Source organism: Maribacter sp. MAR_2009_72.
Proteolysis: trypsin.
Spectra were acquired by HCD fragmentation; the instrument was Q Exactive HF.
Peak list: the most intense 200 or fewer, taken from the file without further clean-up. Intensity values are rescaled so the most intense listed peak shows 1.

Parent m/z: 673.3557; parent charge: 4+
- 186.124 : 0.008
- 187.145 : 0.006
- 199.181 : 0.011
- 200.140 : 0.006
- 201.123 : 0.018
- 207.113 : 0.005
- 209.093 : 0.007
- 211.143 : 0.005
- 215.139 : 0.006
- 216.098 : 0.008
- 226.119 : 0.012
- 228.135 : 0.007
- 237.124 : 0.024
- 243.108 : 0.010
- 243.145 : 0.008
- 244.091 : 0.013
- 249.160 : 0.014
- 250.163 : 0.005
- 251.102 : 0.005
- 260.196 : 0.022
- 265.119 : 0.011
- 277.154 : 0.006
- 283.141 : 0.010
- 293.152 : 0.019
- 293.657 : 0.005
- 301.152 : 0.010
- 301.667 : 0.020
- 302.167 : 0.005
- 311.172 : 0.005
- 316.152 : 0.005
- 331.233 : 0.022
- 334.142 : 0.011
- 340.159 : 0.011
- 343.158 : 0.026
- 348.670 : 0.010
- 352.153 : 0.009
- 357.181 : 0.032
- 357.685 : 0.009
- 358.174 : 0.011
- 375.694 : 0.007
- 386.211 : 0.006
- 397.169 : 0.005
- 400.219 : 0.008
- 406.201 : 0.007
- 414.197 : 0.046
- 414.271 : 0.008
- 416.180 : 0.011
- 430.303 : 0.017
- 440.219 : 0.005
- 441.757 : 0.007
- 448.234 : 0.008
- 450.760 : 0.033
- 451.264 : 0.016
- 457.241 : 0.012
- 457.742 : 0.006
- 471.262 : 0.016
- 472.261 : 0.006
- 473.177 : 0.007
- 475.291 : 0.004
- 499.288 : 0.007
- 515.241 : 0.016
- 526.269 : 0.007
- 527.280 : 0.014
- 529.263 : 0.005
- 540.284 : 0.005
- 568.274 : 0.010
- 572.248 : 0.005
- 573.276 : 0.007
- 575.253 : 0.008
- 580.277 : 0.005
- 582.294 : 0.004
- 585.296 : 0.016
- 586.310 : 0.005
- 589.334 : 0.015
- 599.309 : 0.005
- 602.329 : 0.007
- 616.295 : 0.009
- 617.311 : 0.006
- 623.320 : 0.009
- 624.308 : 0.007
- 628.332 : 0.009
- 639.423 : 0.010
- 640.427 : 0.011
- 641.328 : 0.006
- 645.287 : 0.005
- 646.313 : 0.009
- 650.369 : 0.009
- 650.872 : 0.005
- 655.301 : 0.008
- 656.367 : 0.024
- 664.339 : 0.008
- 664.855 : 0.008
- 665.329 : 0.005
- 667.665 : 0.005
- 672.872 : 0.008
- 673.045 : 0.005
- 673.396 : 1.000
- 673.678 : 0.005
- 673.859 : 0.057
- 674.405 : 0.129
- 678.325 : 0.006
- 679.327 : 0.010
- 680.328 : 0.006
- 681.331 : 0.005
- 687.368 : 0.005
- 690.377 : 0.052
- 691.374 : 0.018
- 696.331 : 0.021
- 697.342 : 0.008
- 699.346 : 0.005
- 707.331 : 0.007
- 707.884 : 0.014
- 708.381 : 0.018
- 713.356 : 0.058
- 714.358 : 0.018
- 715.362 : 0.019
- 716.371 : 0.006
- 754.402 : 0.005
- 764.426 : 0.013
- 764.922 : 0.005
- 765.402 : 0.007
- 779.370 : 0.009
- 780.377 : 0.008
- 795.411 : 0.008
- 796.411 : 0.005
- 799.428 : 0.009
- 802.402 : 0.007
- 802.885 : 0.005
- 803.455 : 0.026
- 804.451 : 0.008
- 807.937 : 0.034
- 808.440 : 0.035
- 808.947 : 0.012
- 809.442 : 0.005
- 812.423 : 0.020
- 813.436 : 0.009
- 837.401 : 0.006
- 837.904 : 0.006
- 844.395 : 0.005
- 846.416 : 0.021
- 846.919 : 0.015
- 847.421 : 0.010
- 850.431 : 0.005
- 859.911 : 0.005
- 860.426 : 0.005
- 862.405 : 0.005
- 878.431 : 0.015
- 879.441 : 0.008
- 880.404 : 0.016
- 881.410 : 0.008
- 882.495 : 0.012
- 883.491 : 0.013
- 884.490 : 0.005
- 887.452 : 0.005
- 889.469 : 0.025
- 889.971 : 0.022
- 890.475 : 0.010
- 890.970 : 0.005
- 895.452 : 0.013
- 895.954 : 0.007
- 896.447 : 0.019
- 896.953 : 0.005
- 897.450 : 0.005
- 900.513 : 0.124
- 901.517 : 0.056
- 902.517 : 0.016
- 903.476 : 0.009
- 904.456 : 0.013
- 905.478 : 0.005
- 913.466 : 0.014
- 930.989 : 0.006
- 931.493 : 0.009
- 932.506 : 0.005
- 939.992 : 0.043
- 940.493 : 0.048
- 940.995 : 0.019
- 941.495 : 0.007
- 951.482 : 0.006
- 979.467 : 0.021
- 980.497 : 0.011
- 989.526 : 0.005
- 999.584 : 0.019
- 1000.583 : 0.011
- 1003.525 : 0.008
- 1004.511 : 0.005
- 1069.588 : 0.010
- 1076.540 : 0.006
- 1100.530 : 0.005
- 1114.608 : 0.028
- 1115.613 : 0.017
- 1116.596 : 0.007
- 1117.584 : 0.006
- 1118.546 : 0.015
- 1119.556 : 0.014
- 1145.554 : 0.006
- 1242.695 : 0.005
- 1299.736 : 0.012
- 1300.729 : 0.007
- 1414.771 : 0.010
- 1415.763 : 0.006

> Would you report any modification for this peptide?
None to report.

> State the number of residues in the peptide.
24 amino acid residues.

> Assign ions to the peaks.
186.124 int GK, 187.145 int LT-CO, 200.140 int IN-CO, 201.123 int VT, 211.143 int PL, 215.139 int LT, 216.098 int TN, 226.119 b2-NH3, 228.135 int IN, 237.124 int TY-CO, 243.108 int NQ, 243.145 b2, 251.102 int YS, 260.196 y2, 265.119 int TY, 293.152 b5²⁺, 301.152 int DGK, 316.152 int SID, 340.159 b3-H2O, 343.158 int DIN, 348.670 b6-NH3²⁺, 357.181 b6²⁺, 357.685 b6²⁺ M+1, 358.174 b3, 400.219 int GKDV, 416.180 int DGKD, 441.757 y8-H2O²⁺, 448.234 b8-H2O²⁺, 450.760 y8²⁺, 451.264 y8²⁺ M+1, 457.241 b8²⁺, 457.742 b8²⁺ M+1, 471.262 b4, 472.261 b4 M+1, 475.291 y4, 526.269 b14³⁺, 568.274 b5-NH3, 573.276 b10-H2O²⁺, 582.294 b10²⁺, 585.296 b5, 589.334 y5, 641.328 int PLTNNT, 650.369 y12²⁺, 650.872 y12²⁺ M+1, 690.377 y6, 691.374 y6 M+1, 707.884 y13²⁺, 708.381 y13²⁺ M+1, 713.356 b6, 714.358 b6 M+1, 764.426 y14²⁺, 764.922 y14²⁺ M+1, 795.411 b7-NH3, 796.411 b7-NH3 M+1, 799.428 y15-NH3²⁺, 803.455 y7, 807.937 y15²⁺, 808.440 y15²⁺ M+1, 808.947 y15²⁺ M+2, 809.442 y15²⁺ M+3, 812.423 b7, 837.401 b15-H2O²⁺, 837.904 b15-H2O²⁺ M+1, 846.416 b15²⁺, 846.919 b15²⁺ M+1, 847.421 b15²⁺ M+2, 882.495 y8-H2O, 883.491 y8-NH3, 884.490 y8-NH3 M+1, 889.469 y16²⁺, 889.971 y16²⁺ M+1, 890.475 y16²⁺ M+2, 890.970 y16²⁺ M+3, 895.452 b8-H2O, 896.447 b8-NH3, 897.450 b8-NH3 M+1, 900.513 y8, 901.517 y8 M+1, 902.517 y8 M+2, 913.466 b8, 930.989 y17-H2O²⁺, 931.493 y17-NH3²⁺, 939.992 y17²⁺, 940.493 y17²⁺ M+1, 940.995 y17²⁺ M+2, 941.495 y17²⁺ M+3, 989.526 y18²⁺, 999.584 y9, 1000.583 y9 M+1, 1076.540 b9, 1114.608 y10, 1115.613 y10 M+1, 1145.554 b10-H2O, 1242.695 y11, 1299.736 y12, 1300.729 y12 M+1, 1414.771 y13, 1415.763 y13 M+1

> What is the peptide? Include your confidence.
1) NKDINQVTYSIDGKDVPLTNNTIK [99%]

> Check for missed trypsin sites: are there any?
The chain stayed uncut after K2 and K14, which makes 2.

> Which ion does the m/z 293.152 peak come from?
The peak at m/z 293.152 belongs to b5²⁺, i.e. the first 5 residues (NKDIN), charge 2+.

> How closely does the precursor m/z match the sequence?
m/z calculated: 673.3553. Resulting error: +0.5 ppm.